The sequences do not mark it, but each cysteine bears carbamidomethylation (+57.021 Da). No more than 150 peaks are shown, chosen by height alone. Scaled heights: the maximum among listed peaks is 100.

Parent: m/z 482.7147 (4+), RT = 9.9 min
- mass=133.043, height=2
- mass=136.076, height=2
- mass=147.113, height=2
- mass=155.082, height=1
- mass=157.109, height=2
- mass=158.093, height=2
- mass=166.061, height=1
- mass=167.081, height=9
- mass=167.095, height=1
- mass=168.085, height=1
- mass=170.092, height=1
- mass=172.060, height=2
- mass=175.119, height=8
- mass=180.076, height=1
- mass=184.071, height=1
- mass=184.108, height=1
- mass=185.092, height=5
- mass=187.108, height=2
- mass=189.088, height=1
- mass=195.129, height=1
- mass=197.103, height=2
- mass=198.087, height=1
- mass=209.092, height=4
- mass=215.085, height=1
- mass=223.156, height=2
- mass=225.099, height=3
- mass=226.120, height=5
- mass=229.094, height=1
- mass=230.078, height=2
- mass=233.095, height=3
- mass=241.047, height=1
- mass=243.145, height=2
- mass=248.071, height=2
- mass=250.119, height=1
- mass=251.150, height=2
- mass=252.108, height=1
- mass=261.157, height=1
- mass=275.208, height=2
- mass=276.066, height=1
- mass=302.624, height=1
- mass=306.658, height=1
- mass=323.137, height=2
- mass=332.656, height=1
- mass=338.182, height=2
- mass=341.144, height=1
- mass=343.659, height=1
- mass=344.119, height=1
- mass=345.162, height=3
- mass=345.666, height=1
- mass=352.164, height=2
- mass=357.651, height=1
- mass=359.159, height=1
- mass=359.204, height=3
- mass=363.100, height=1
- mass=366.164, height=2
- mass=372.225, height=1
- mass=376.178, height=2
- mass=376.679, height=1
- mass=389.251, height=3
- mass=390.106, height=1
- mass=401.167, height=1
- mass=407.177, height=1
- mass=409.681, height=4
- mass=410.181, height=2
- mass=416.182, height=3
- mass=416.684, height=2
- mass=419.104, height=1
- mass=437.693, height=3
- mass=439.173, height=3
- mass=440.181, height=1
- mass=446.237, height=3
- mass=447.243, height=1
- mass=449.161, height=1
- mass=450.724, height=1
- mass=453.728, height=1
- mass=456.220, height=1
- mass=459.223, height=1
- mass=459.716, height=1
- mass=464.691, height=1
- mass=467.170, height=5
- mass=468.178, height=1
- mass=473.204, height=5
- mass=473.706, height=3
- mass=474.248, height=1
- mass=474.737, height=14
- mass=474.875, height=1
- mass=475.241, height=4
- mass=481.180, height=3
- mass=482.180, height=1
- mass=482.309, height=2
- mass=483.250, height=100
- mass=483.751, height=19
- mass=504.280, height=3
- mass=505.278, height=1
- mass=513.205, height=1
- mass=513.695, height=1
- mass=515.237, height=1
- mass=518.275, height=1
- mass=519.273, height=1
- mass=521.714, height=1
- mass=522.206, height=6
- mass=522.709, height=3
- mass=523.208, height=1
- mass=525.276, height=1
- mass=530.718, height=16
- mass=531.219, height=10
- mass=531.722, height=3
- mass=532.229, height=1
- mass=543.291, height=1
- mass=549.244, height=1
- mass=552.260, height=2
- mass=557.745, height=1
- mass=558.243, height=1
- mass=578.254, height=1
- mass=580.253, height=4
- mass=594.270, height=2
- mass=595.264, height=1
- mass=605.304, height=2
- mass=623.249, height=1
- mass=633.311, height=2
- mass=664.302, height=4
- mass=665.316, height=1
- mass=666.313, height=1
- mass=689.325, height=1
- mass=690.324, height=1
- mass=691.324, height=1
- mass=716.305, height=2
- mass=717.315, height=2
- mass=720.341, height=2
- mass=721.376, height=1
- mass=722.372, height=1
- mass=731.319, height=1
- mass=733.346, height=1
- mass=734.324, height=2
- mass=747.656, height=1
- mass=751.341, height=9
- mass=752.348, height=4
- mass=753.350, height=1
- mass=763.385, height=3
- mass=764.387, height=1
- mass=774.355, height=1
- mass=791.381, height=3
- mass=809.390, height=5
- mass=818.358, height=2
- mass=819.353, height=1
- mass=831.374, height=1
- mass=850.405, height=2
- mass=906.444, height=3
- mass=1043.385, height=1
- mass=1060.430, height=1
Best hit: EMSHIHNNDVSCDNKK - 90%
Elemental formula: C76H122N26O29S2
Monoisotopic mass: 1926.8312 Da
Precursor error: -0.8 ppm
Matched intensity: 26%
Backbone bonds with an ion: 7 of 15
Protein match: Uncharacterized protein (PF3D7_0508900, Q8I414)
Taxon: Plasmodium falciparum
Order taken from the database: E1-D9
Ions assigned: 530.718 = b9-H2O^2+ | 531.219 = b9-H2O^2+ isotope | 751.341 = y6 | 473.204 = b8-H2O^2+ | 467.170 = b4-H2O | 475.241 = int(SHIH) | 580.253 = b5-H2O | 664.302 = y5 | 752.348 = y6 isotope | 481.180 = int(HNND) | 473.706 = b8-H2O^2+ isotope | 504.280 = y4 | 416.182 = b7-H2O^2+ | 233.095 = a2 | 531.722 = b9-H2O^2+ 2nd isotope | 389.251 = y3 | 147.113 = y1 | 717.315 = b6-H2O | 133.043 = immonium C(cam) | 734.324 = y6-NH3 | 850.405 = y7 | 416.684 = b7-H2O^2+ isotope | 338.182 = int(SHI) | 275.208 = y2 | 376.178 = y6^2+ | 359.159 = b6-H2O^2+ | 195.129 = y3^2+ | 1060.430 = b9-H2O | 753.350 = y6 2nd isotope | 482.180 = int(HNND) isotope | 344.119 = int(NND) | 468.178 = b4-H2O isotope | 372.225 = y3-NH3 | 390.106 = int(CDN) | 332.656 = y5^2+ | 532.229 = b9-H2O^2+ 3rd isotope | 363.100 = int(SCD) | 376.679 = y6^2+ isotope

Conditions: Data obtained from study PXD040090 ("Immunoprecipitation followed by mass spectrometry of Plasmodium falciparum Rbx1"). Sample species: Plasmodium falciparum 3D7. Cleaved with trypsin. Instrument: Q Exactive HF (fragmentation by HCD).